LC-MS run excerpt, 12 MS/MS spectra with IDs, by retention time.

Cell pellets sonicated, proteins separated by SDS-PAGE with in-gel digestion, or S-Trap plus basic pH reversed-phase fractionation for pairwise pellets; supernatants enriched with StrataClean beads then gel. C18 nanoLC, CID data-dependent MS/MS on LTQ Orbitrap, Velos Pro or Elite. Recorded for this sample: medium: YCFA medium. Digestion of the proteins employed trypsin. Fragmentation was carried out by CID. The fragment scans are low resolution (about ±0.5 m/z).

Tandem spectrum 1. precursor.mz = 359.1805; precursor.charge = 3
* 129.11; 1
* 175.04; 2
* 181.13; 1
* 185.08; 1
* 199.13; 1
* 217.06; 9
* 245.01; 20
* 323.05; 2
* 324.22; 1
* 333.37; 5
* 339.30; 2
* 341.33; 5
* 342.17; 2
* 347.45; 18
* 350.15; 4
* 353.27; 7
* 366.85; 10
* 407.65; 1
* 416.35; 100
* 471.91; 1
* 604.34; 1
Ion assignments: y3 (347.45), y6 2+ (366.85), y7 2+ (416.35), b2 (245.01), a2 (217.06), p-H2O 3+ (353.27)
First choice: DEVKEQAEK (confident, 99%)

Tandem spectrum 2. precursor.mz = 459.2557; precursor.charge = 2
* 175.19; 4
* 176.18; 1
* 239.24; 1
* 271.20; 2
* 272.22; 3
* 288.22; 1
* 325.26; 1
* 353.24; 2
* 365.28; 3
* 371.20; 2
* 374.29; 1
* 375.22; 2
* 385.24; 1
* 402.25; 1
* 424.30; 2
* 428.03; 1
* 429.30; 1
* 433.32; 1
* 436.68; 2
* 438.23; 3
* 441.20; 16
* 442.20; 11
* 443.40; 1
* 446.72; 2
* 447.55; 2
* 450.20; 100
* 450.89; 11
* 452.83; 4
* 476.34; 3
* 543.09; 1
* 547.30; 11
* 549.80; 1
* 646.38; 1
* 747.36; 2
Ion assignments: y4 (375.22), y5 (476.34), y6 (547.30), y8 (747.36), b3 (272.22), y8-H2O 2+ (365.28), b4-H2O (353.24), p-H2O 2+ (450.20)
First choice: LGTVATGNGK (confident, 99%)

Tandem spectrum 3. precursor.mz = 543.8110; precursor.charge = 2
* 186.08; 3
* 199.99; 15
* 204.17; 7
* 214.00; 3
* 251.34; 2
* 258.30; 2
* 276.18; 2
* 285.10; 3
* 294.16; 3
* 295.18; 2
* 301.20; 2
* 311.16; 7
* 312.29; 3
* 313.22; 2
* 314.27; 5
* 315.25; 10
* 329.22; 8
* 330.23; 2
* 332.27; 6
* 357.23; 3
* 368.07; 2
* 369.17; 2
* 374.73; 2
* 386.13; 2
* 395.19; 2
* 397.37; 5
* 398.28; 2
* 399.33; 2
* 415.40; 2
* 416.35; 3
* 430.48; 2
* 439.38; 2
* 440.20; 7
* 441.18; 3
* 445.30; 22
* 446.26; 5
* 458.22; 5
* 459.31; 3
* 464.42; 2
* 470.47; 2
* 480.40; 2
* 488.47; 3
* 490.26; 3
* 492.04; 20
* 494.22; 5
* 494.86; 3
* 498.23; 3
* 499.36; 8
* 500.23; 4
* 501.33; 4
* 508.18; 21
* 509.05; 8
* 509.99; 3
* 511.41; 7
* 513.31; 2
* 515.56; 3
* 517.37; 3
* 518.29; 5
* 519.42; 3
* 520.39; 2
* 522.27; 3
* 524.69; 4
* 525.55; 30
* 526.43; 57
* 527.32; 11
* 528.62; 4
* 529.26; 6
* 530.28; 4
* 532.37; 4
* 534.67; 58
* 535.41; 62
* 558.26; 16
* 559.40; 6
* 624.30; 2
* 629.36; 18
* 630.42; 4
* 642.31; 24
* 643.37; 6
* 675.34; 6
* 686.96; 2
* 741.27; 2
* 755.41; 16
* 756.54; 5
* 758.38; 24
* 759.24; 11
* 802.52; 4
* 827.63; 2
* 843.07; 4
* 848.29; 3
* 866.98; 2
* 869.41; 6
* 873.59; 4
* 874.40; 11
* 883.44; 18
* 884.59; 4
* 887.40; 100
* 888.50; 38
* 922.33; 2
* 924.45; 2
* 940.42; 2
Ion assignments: y2 (204.17), y3 (332.27), y4 (445.30), y5 (558.26), y6 (629.36), y6 2+ (315.25), y7 (758.38), y8 (887.40), y9 2+ (508.18), b2 (199.99), b3 (329.22), b4 (458.22), b5 (529.26), b6 (642.31), b7 (755.41), b8 (883.44), b9 (940.42), y2-H2O (186.08), y8-H2O (869.41), b3-H2O (311.16), b4-H2O (440.20), b6-H2O (624.30), p-H2O 2+ (534.67), y4 isotope (446.26), y5 isotope (559.40), y6 isotope (630.42), b6 isotope (643.37), b7 isotope (756.54), y7 isotope (759.24), b8 isotope (884.59), y8 isotope (888.50)
First choice: AKEEAIIQGK (confident, 99%)

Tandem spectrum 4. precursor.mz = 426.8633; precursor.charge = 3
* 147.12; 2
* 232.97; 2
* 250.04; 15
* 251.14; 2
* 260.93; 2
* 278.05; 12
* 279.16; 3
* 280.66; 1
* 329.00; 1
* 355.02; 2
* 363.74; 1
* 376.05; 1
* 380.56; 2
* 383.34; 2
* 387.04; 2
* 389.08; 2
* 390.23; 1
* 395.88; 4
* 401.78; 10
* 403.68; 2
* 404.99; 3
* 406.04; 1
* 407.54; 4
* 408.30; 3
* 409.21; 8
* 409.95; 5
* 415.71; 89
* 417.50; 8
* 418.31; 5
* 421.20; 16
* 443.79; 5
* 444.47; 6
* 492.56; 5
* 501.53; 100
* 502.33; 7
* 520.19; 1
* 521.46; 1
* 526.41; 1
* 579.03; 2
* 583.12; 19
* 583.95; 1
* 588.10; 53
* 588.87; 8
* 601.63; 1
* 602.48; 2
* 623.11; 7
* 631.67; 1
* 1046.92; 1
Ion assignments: y6 2+ (387.04), y7 2+ (443.79), y8 2+ (501.53), y9 2+ (583.12), y9 3+ (389.08), b2 (278.05), a2 (250.04), p-H2O 3+ (421.20)
First choice: NYDNDHPIYK (confident, 99%)

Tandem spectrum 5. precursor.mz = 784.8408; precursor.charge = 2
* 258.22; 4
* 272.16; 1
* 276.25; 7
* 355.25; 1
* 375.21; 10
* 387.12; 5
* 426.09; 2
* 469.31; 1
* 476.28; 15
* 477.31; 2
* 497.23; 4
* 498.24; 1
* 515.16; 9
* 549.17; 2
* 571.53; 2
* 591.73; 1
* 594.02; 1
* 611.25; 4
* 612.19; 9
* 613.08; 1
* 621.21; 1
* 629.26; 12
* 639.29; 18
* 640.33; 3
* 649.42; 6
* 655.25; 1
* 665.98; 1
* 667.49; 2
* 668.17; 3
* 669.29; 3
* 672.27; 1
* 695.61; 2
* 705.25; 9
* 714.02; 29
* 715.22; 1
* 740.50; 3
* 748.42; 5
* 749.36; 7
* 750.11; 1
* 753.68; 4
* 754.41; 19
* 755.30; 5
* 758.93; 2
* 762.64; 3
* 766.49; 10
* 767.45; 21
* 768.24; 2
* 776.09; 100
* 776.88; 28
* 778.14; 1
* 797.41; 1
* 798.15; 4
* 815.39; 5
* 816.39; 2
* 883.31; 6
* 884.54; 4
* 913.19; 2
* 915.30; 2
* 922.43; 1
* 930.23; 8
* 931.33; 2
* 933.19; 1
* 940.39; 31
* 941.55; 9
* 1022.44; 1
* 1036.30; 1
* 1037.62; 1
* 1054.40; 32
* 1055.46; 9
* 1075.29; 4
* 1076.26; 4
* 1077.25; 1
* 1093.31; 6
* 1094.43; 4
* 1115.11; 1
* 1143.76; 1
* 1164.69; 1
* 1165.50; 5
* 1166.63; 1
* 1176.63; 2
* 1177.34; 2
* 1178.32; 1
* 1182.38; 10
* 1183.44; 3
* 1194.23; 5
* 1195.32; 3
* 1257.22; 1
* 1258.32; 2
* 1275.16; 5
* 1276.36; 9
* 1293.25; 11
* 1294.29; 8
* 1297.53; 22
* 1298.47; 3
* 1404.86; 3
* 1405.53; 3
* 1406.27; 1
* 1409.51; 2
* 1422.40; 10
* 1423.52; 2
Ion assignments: y2 (276.25), y3 (375.21), y4 (476.28), y5 (639.29), y6 (754.41), y7 (883.31), y8 (940.39), y9 (1054.40), y10 (1182.38), y11 (1297.53), y11 2+ (649.42), y12 2+ (714.02), y13 2+ (749.36), b4 (387.12), b5 (515.16), b6 (629.26), b8 (815.39), b9 (930.23), b10 (1093.31), b13 (1422.40), y10-NH3 (1165.50), b5-H2O (497.23), b6-H2O (611.25), b6-NH3 (612.19), b7-H2O (668.17), b7-NH3 (669.29), b8-NH3 (798.15), b9-NH3 (913.19), b10-H2O (1075.29), b12-NH3 (1276.36), b13-NH3 (1405.53), p-H2O 2+ (776.09), y4 isotope (477.31), b6-NH3 isotope (613.08), y5 isotope (640.33), y6 isotope (755.30), b8 isotope (816.39), b9 isotope (931.33), y8 isotope (941.55), y9 isotope (1055.46), b10 isotope (1094.43), y10-NH3 isotope (1166.63), y10 isotope (1183.44), y11 isotope (1298.47), b13 isotope (1423.52)
First choice: AAEDQNGEDYTVEK (confident, 99%)

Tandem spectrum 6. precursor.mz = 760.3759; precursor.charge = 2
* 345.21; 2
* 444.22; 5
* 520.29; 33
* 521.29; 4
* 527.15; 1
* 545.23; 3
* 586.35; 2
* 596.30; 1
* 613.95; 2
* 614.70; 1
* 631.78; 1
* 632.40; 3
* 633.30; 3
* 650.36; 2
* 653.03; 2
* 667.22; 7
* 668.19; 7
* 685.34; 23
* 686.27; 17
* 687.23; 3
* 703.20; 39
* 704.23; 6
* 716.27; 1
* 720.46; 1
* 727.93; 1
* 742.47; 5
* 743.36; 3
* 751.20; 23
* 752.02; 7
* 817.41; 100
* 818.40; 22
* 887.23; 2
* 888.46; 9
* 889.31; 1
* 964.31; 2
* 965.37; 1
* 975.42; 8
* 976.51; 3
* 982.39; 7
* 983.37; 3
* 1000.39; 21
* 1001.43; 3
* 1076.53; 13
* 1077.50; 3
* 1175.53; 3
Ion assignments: y4 (520.29), y5 (633.30), y7 (817.41), y8 (888.46), y9 (975.42), y10 (1076.53), y11 (1175.53), y12 2+ (653.03), b3 (345.21), b4 (444.22), b5 (545.23), b6 (632.40), b7 (703.20), b10 (1000.39), b7-H2O (685.34), b10-H2O (982.39), p-H2O 2+ (751.20), y4 isotope (521.29), b7 isotope (704.23), y7 isotope (818.40), y8 isotope (889.31), y9 isotope (976.51), b10 isotope (1001.43), y10 isotope (1077.50)
First choice: TNEVTSAPSLPM[Oxidation]TR (confident, 99%)

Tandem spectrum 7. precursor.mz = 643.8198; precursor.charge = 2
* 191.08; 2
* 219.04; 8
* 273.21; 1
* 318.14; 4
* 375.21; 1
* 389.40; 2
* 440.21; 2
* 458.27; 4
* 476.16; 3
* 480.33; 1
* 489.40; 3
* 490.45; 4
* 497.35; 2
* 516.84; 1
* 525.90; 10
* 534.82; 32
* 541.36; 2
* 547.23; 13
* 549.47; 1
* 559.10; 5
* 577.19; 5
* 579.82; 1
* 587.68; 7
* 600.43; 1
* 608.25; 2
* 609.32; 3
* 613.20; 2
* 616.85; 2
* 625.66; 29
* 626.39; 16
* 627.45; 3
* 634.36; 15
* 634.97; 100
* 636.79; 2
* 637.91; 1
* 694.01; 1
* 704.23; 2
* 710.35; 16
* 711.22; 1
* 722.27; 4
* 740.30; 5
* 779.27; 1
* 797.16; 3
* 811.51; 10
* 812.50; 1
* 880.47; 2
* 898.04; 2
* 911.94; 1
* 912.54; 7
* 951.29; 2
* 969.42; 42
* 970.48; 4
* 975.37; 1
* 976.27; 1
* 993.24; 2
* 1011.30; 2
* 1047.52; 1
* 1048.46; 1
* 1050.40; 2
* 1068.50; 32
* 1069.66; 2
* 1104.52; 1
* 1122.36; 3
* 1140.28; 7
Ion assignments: y5 (547.23), y6 (710.35), y7 (811.51), y8 (912.54), y9 (969.42), y10 (1068.50), y10 2+ (534.82), b2 (219.04), b3 (318.14), b5 (476.16), b6 (577.19), b7 (740.30), b8 (797.16), b10 (1011.30), y10-H2O (1050.40), y10-H2O 2+ (525.90), b5-H2O (458.27), b7-H2O (722.27), b9-H2O (880.47), a2 (191.08), p-H2O 2+ (634.97), y6 isotope (711.22), y7 isotope (812.50), y9 isotope (970.48), y10 isotope (1069.66)
First choice: SMVGTTYGTLEK (confident, 99%)

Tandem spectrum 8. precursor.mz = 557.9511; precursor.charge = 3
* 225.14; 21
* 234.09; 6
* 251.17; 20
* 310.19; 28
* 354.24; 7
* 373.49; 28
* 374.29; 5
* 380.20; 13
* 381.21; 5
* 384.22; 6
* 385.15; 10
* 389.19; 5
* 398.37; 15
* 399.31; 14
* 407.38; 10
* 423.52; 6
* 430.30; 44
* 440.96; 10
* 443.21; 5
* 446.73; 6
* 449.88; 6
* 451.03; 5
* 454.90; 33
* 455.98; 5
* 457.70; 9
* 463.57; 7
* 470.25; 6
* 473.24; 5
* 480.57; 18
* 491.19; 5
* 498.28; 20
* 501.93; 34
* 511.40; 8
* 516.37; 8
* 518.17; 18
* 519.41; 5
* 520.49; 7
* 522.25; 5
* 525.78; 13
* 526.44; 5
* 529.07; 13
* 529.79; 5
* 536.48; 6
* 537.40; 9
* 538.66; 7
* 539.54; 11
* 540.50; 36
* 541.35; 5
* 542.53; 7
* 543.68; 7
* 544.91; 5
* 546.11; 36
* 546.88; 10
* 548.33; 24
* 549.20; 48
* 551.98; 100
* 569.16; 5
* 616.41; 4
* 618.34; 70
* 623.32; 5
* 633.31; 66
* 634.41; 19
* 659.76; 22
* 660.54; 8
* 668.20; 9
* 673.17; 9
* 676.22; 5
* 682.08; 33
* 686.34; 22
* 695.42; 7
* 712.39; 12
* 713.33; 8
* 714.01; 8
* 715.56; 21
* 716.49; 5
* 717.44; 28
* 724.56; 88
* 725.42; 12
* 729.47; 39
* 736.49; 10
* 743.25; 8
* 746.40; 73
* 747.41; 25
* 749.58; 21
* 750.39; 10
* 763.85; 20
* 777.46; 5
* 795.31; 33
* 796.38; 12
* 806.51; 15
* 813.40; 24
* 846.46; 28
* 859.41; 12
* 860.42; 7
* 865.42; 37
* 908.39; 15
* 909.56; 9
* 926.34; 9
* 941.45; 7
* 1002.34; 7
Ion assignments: y2 (310.19), y4 (518.17), y5 (633.31), y6 (746.40), y7 (859.41), y7 2+ (430.30), y9 2+ (516.37), y12 2+ (659.76), y13 2+ (724.56), b2 (225.14), b3 (354.24), b7 (712.39), b8 (813.40), b8 2+ (407.38), b9 (926.34), b10 2+ (520.49), b13 2+ (682.08), b14 2+ (763.85), b6-H2O (623.32), b8-H2O 2+ (398.37), b10-H2O 2+ (511.40), b9-H2O 2+ or b13 3+ (454.90), p-H2O 3+ (551.98), y5 isotope (634.41), y6 isotope (747.41), y7 isotope (860.42)
First choice: SHESLSATILDAHYK (confident, 99%)

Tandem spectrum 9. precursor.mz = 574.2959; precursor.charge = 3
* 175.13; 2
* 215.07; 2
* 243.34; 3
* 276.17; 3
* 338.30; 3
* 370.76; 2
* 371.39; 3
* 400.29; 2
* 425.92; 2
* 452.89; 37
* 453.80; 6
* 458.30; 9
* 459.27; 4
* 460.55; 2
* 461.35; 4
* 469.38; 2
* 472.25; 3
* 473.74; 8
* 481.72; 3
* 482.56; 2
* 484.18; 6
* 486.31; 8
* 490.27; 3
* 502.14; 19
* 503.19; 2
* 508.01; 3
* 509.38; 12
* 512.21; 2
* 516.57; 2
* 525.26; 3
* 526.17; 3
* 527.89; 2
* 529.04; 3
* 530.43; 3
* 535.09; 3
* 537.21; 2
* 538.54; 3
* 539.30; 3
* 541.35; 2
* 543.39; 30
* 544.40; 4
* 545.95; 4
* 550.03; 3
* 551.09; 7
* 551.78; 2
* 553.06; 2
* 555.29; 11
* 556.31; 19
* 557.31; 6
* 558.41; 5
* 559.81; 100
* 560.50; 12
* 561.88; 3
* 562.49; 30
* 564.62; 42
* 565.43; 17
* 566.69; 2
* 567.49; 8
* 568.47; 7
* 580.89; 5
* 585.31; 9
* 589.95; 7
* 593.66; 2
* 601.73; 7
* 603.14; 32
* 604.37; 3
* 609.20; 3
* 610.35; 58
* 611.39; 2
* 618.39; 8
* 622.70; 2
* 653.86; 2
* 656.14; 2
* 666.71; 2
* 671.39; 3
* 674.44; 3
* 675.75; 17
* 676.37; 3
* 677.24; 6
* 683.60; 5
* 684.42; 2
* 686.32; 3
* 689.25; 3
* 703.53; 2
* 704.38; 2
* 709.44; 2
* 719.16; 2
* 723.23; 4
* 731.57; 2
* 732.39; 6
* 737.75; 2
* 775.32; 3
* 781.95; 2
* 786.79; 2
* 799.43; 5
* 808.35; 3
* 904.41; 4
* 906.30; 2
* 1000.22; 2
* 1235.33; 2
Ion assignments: y2 (276.17), y4 (486.31), y5 (543.39), y6 (671.39), y7 (799.43), y8 2+ (473.74), y9 2+ (509.38), y10 2+ (559.81), y11 2+ (610.35), y12 2+ (675.75), y13 2+ (732.39), y14 2+ (781.95), b5 (502.14), b6 (603.14), b7 (704.38), b8 (775.32), b12 2+ (618.39), y5-H2O (525.26), b5-H2O (484.18), b6-H2O (585.31), b7-H2O (686.32), b9-H2O 2+ (452.89), b5 isotope (503.19), y5 isotope (544.40)
First choice: ASVLMTTAM[Oxidation]QQGPITR (confident, 99%)

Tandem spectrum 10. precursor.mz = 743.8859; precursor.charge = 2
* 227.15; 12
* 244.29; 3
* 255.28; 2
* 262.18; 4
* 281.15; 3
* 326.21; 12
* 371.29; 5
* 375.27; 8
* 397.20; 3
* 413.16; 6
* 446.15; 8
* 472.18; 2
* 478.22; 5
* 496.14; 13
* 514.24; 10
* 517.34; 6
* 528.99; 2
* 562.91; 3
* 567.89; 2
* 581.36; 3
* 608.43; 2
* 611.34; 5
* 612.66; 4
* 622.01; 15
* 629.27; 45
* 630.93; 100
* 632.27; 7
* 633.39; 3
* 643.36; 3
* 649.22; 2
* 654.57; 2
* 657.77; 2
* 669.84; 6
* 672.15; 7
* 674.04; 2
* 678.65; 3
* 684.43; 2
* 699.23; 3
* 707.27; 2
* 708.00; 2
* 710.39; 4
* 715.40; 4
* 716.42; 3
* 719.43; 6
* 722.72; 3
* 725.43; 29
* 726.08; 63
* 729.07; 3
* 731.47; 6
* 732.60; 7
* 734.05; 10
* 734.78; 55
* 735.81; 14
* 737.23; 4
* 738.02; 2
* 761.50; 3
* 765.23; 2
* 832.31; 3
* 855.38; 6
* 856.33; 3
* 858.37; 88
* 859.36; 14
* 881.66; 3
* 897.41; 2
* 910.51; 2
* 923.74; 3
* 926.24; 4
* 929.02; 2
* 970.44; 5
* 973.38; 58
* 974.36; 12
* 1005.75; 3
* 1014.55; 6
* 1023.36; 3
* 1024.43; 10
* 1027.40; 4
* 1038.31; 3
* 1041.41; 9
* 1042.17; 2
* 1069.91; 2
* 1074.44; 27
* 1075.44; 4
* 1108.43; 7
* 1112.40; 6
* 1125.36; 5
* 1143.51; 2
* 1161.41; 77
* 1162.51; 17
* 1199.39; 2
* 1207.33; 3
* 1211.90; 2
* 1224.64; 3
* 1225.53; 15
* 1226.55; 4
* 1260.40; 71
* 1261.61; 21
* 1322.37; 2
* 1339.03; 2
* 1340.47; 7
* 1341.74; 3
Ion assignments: y2 (262.18), y3 (375.27), y4 (446.15), y5 (517.34), y6 (632.27), y8 (858.37), y9 (973.38), y10 (1074.44), y11 (1161.41), y12 (1260.40), y12 2+ (630.93), b2 (227.15), b3 (326.21), b4 (413.16), b5 (514.24), b6 (629.27), b8 (855.38), b9 (970.44), b10 (1041.41), b11 (1112.40), b12 (1225.53), y11-H2O (1143.51), y12-H2O 2+ (622.01), b5-H2O (496.14), b6-H2O (611.34), b10-H2O (1023.36), b10-NH3 (1024.43), p-H2O 2+ (734.78), y6 isotope (633.39), b8 isotope (856.33), y8 isotope (859.36), y9 isotope (974.36), y10 isotope (1075.44), y11 isotope (1162.51), b12 isotope (1226.55)
First choice: IIVSTDPEDAALDK (confident, 99%)

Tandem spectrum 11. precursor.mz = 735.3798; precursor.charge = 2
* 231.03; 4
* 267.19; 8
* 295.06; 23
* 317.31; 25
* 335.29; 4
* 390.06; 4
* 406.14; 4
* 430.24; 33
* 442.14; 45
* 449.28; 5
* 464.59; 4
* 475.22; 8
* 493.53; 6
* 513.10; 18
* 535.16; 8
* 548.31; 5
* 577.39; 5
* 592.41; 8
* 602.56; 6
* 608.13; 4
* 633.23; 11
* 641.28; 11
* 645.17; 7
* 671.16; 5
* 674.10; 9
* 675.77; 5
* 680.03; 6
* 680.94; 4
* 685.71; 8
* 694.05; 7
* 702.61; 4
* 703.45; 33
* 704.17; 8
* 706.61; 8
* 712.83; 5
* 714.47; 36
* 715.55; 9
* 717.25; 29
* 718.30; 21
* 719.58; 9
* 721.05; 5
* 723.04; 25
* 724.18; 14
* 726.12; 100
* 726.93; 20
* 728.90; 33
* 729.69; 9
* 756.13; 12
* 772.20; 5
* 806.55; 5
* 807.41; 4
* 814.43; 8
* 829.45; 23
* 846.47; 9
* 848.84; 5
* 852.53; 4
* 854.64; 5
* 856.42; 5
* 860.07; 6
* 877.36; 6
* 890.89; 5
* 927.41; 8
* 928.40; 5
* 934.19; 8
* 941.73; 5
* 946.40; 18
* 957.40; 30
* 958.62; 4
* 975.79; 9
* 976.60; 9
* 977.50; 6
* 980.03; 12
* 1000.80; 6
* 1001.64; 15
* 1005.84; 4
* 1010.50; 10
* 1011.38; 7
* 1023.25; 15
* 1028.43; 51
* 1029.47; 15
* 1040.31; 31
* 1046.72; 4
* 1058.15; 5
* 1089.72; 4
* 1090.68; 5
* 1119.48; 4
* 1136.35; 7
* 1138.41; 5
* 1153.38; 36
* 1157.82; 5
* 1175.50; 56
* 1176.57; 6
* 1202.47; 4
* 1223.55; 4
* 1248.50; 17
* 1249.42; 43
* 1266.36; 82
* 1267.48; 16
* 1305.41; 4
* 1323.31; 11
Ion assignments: y3 (317.31), y4 (430.24), y7 (714.47), y8 (829.45), y9 (957.40), y10 (1028.43), y11 (1175.50), b2 (295.06), b3 (442.14), b4 (513.10), b5 (641.28), b6 (756.13), b8 (927.41), b9 (1040.31), b10 (1153.38), b11 (1266.36), b12 (1323.31), y10-H2O (1010.50), b9-NH3 (1023.25), b10-NH3 (1136.35), b11-H2O (1248.50), p-H2O 2+ (726.12), y7 isotope (715.55), b8 isotope (928.40), y10 isotope (1029.47), y11 isotope (1176.57), b11 isotope (1267.48)
First choice: M[Oxidation]FFAQDGNILIGK (confident, 99%)

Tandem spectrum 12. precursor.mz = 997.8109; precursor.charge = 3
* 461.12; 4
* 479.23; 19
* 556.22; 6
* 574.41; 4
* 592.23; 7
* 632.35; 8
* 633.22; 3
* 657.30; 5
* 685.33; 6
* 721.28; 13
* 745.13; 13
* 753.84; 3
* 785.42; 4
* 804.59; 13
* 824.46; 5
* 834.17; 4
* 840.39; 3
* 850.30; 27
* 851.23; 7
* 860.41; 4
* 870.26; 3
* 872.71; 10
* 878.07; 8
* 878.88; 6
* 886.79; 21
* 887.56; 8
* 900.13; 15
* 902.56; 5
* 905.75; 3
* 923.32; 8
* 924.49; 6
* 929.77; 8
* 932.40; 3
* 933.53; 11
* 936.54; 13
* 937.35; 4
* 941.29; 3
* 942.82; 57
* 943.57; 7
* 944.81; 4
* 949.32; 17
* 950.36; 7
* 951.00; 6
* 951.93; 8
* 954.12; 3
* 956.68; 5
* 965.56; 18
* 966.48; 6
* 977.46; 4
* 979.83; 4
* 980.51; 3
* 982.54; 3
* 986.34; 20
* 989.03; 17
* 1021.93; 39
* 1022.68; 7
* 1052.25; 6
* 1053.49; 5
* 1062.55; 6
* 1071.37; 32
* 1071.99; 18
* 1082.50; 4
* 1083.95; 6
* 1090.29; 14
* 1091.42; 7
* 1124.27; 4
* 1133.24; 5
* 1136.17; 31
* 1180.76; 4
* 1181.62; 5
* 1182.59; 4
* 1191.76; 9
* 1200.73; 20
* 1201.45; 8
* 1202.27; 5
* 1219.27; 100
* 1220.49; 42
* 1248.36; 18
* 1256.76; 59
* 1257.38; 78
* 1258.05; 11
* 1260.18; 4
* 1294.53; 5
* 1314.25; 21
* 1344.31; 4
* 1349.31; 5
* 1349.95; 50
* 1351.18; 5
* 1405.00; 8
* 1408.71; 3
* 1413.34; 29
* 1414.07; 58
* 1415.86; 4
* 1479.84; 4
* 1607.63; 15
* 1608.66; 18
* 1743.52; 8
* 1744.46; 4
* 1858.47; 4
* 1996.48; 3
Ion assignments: y4 (479.23), y5 (592.23), y6 (721.28), y7 (850.30), y8 (949.32), y11 (1248.36), b5 (632.35), b6 (745.13), b7 (860.41), b9 (1090.29), b10 (1219.27), b15 (1743.52), b15 2+ (872.71), b16 2+ (929.77), b17 2+ (965.56), b18 2+ (1021.93), b19 2+ (1071.37), b20 2+ (1136.17), b21 2+ (1200.73), b22 2+ (1257.38), b23 2+ (1314.25), b24 2+ (1349.95), b25 2+ (1414.07), y4-H2O (461.12), b10-H2O (1201.45), b25-H2O 2+ or b25-NH3 2+ (1405.00), b5 isotope (633.22), y7 isotope (851.23), y8 isotope (950.36), b9 isotope (1091.42), b10-H2O isotope (1202.27), b15 isotope (1744.46)
First choice: M[Oxidation]EELILDETEPQDALDALVEEINAQF (confident, 99%)